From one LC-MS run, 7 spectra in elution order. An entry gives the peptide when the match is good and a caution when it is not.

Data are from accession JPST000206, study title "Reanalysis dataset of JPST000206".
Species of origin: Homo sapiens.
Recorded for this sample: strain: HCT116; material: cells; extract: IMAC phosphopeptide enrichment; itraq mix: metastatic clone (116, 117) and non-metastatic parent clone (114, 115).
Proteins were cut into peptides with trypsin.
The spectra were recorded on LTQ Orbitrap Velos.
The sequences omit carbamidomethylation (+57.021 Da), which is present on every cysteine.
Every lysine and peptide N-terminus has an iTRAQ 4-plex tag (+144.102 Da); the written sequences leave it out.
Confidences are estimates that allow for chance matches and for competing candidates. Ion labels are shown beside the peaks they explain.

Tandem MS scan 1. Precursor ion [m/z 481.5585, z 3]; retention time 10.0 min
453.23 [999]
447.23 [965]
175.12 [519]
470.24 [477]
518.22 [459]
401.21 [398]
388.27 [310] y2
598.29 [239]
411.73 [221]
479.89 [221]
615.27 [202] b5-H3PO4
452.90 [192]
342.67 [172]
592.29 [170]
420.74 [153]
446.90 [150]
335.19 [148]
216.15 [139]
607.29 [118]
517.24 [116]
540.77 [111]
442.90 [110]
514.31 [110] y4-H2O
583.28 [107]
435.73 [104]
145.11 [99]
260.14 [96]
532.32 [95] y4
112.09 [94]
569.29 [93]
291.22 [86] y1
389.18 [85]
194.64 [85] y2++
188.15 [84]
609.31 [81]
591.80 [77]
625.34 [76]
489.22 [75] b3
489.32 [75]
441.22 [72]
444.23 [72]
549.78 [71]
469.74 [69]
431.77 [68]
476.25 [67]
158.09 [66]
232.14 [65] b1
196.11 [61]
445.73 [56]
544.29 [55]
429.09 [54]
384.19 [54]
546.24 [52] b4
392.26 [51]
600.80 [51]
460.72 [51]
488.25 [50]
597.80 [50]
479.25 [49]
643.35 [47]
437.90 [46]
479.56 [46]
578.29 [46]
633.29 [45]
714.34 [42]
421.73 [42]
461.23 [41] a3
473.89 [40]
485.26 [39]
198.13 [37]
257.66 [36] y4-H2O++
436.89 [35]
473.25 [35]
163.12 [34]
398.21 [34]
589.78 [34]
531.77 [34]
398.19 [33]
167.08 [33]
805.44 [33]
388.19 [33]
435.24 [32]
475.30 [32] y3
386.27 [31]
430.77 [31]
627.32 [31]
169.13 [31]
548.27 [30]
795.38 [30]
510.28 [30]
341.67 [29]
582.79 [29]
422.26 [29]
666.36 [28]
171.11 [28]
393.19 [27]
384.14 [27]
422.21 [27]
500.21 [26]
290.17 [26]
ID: SPCGS[Phospho]PTGSPK
How sure: 70%
Also possible: SPCGSPT[Phospho]GSPK (20%)
Organism: Homo sapiens

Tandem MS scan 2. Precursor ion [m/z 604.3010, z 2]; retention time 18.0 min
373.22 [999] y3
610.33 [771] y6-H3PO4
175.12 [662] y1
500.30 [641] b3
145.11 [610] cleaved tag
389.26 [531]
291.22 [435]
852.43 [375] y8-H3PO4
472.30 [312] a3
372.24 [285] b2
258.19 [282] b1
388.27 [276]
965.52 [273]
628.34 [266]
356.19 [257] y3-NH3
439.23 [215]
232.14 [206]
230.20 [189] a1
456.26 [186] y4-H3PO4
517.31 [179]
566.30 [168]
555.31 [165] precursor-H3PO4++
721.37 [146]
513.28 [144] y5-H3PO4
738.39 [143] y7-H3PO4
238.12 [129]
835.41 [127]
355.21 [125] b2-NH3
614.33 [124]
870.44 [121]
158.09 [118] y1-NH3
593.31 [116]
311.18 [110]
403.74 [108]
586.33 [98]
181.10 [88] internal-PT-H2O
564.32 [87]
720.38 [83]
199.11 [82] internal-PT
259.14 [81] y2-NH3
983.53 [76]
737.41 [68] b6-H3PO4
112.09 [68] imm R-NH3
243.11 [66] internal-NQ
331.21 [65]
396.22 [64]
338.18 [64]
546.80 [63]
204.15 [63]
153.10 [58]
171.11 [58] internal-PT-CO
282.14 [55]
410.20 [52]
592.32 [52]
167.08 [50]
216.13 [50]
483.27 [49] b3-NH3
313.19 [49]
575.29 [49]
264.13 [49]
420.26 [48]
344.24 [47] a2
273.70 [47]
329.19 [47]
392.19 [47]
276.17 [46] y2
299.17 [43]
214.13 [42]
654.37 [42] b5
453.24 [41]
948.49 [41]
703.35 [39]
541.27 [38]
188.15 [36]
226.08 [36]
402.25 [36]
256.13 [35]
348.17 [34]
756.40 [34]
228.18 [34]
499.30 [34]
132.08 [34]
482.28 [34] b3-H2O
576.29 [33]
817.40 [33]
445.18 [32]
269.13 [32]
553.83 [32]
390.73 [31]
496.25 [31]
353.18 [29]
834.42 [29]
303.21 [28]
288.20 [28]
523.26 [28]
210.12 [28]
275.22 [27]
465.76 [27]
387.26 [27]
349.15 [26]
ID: LNQPGT[Phospho]PTR
How sure: 99%
Share of listed intensity explained: 54%
Bond coverage: 7 of 8
Organism: Homo sapiens

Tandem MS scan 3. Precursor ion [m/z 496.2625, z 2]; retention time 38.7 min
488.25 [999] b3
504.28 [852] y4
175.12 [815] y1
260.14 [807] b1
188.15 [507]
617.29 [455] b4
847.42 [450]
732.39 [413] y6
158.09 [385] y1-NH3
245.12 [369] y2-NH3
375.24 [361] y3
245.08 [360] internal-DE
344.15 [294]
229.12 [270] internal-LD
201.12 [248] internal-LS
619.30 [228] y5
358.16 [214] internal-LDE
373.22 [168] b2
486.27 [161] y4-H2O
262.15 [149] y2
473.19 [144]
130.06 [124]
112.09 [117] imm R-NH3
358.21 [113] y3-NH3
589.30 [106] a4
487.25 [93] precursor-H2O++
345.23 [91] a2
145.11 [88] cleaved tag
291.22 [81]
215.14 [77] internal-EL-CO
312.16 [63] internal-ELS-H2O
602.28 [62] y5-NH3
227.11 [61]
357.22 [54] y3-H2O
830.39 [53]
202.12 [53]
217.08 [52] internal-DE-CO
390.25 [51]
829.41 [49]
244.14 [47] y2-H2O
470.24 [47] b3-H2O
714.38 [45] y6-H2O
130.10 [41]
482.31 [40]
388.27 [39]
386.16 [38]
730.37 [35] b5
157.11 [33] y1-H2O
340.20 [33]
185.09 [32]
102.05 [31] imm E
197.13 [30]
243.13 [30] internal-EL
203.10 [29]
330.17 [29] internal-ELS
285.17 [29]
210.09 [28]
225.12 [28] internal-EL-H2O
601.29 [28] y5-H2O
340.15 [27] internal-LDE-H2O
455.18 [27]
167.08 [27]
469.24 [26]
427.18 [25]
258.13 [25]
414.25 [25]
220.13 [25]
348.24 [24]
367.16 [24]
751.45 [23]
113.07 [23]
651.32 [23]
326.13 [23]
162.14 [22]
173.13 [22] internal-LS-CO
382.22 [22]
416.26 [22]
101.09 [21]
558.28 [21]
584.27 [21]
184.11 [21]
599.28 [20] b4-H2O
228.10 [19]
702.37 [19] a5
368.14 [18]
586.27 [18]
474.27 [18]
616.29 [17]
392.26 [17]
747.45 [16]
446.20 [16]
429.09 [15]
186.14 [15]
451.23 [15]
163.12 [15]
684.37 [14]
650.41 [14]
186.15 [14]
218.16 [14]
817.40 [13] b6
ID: DLDELSR
How sure: 99%
Share of listed intensity explained: 75%
Bond coverage: 6 of 6
Organism: Homo sapiens

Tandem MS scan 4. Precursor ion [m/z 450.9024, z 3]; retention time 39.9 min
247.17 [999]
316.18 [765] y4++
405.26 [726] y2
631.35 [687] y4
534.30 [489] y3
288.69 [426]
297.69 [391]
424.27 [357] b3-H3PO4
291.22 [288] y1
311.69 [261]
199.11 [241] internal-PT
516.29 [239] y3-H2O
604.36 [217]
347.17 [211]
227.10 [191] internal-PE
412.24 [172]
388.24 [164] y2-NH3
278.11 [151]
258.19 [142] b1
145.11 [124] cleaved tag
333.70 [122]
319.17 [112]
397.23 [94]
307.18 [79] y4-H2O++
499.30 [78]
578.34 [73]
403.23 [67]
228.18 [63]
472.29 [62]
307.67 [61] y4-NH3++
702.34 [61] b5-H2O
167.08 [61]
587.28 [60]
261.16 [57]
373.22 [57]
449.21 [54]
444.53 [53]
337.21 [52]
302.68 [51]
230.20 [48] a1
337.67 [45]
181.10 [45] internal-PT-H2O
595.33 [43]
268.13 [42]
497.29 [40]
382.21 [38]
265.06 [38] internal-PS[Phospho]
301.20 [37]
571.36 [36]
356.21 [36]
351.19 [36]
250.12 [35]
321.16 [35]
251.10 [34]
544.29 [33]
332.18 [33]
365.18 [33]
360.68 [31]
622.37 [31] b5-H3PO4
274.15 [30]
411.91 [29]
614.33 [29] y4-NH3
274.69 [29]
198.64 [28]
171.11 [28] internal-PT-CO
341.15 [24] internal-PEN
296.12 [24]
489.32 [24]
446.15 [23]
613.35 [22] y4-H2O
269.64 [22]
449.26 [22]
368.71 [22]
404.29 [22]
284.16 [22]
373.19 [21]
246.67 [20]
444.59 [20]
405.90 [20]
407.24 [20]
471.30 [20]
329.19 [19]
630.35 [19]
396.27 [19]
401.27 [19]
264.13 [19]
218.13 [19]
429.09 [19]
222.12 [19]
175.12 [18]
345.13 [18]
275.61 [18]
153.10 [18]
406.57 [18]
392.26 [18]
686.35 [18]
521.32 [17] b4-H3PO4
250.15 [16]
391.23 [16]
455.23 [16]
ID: LPS[Phospho]PTPENK
How sure: 99%
Share of listed intensity explained: 48%
Bond coverage: 5 of 8
Organism: Homo sapiens

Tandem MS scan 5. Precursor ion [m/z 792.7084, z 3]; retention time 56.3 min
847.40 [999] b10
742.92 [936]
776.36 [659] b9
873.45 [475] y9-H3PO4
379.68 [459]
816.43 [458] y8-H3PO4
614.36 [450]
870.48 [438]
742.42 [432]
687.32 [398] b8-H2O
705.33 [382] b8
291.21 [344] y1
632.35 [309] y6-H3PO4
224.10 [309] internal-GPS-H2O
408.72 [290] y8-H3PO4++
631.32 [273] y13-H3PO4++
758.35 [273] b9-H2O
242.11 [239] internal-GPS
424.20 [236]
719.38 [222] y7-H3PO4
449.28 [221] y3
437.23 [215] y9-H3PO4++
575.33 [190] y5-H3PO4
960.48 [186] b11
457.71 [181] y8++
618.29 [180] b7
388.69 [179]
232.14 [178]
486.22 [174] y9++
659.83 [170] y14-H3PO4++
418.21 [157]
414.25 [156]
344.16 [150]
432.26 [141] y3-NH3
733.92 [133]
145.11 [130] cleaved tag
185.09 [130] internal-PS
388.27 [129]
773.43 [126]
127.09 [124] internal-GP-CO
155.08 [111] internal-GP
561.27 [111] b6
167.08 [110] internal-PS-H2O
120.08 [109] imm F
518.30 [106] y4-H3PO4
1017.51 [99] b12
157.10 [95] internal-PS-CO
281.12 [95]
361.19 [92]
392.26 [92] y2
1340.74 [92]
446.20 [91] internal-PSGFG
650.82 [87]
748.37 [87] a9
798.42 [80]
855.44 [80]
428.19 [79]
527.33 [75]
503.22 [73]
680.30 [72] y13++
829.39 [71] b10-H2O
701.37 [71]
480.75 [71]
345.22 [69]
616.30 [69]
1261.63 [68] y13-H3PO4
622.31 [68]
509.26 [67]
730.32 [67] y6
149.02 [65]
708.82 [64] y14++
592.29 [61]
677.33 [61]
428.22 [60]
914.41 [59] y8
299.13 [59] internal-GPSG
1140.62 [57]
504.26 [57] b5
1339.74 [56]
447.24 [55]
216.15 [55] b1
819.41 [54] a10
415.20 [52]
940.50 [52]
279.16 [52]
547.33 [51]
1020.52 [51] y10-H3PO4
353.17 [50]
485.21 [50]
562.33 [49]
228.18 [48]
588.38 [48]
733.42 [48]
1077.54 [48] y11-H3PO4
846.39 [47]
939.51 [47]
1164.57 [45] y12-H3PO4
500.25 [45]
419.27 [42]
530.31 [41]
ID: ASGSGGGSAALGPSGFGPSGGS[Phospho]GTK
How sure: 99%
Share of listed intensity explained: 59%
Bond coverage: 15 of 24
Organism: Homo sapiens

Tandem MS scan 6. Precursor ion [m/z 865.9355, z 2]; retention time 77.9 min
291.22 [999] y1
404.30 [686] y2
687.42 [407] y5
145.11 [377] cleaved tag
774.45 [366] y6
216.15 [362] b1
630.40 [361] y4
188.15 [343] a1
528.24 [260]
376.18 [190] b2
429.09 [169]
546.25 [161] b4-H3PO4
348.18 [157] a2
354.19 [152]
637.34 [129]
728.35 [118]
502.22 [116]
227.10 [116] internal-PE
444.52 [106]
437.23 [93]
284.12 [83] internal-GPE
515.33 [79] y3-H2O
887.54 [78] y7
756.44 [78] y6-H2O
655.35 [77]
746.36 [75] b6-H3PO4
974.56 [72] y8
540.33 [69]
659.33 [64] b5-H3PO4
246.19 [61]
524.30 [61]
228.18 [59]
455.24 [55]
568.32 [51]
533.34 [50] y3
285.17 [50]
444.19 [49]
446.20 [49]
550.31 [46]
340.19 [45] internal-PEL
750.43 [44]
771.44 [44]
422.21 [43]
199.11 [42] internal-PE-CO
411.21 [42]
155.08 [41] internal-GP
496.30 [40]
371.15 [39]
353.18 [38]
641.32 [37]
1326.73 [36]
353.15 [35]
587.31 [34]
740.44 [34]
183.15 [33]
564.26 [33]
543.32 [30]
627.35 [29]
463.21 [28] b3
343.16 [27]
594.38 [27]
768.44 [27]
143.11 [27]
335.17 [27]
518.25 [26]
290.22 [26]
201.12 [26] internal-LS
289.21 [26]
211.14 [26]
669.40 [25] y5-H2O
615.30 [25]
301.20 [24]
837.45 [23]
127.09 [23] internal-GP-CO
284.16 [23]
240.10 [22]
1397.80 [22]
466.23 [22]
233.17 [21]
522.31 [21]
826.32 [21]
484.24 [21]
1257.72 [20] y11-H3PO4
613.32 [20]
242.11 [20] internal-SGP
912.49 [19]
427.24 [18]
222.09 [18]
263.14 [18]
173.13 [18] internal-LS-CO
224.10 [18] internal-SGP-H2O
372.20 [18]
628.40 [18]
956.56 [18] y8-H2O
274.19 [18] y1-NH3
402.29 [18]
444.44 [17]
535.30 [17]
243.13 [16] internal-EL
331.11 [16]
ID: ACST[Phospho]LSLSGPELK
How sure: 90%
Also possible: ACSTLS[Phospho]LSGPELK (5%)
Share of listed intensity explained: 64%
Bond coverage: 11 of 12
Organism: Homo sapiens

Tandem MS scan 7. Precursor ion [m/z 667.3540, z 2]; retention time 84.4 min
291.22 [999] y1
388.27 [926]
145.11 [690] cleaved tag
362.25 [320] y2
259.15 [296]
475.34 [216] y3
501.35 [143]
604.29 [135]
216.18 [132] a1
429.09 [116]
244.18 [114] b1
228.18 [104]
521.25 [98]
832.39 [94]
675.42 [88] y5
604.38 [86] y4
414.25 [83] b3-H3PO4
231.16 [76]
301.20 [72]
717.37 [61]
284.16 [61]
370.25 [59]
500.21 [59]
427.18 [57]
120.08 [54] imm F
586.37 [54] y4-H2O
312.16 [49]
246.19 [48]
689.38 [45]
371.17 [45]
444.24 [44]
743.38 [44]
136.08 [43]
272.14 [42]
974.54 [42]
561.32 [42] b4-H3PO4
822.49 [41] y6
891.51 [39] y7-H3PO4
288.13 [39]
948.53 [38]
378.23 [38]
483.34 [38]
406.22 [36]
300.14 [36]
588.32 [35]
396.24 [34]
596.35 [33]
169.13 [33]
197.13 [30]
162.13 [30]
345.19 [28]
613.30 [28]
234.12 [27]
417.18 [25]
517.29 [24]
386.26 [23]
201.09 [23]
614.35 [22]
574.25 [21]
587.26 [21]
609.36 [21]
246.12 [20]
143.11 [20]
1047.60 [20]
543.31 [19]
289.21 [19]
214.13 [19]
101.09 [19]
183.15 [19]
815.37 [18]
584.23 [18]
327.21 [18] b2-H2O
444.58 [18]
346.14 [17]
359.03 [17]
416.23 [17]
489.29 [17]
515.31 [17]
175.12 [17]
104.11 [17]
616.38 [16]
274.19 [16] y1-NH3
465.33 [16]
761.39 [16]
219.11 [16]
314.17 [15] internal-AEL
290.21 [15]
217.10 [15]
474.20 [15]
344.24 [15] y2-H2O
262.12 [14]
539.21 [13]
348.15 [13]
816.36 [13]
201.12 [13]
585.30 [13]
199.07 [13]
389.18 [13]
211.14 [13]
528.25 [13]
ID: VTS[Phospho]FAELAK
How sure: 60%
Also possible: VT[Phospho]SFAELAK (35%)
Organism: Homo sapiens